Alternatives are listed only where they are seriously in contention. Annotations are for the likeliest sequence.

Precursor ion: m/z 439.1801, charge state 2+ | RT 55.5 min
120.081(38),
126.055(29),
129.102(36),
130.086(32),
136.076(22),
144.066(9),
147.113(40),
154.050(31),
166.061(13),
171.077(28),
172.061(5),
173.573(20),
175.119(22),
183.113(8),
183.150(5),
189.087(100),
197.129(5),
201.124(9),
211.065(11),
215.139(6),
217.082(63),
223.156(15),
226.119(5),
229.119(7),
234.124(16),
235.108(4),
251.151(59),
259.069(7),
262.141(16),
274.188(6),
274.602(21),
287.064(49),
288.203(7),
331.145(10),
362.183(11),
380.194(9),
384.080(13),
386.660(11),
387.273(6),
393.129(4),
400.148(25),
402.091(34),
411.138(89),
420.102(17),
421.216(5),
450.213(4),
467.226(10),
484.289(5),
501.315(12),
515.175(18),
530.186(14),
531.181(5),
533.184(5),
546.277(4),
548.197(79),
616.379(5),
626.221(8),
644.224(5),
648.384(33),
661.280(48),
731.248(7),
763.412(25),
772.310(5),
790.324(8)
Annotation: 147.11 [y_1], 262.14 [y_2], 411.14 [y_3], 548.20 [y_4], 274.60 [y_4++], 661.28 [y_5], 331.15 [y_5++], 790.32 [y_6], 217.08 [b_2], 467.23 [b_4], 731.25 [b_6], 129.10 [y_1-H2O], 130.09 [y_1-NH3], 393.13 [y_3-H2O], 530.19 [y_4-H2O], 772.31 [y_6-H2O], 386.66 [y_6-H2O++], 189.09 [a_2], 223.16 [int(LH-CO)], 251.15 [int(LH)], 259.07 [int(HC[Methylthio]-CO)], 287.06 [int(HC[Methylthio])], 362.18 [int(ELH-H2O)], 380.19 [int(ELH)], 400.15 [int(LHC[Methylthio])], 402.09 [int(HC[Methylthio]D)], 515.18 [int(LHC[Methylthio]D)]
Peptide matches: {"SELHC[Methylthio]DK": 0.99}
Chemical formula: C34H56N10O13S2 | Calculated monoisotopic mass: 876.3470 Da | Error: -1.5 ppm | Bond coverage: 6 of 6 | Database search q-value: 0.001 | Observed mass: 876.346 Da | Order not fixed by the main ion series: none

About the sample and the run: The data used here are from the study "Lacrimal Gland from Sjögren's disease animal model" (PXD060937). The specimen is from Mus musculus. The sample: material: lacrimal gland; strain: BALB/c; health: healthy control; time: 38 weeks of age; extract: urea lysate, S-Trap tryptic digest. Digestion enzyme: trypsin. Instrument: Orbitrap Fusion ETD; fragmentation: HCD.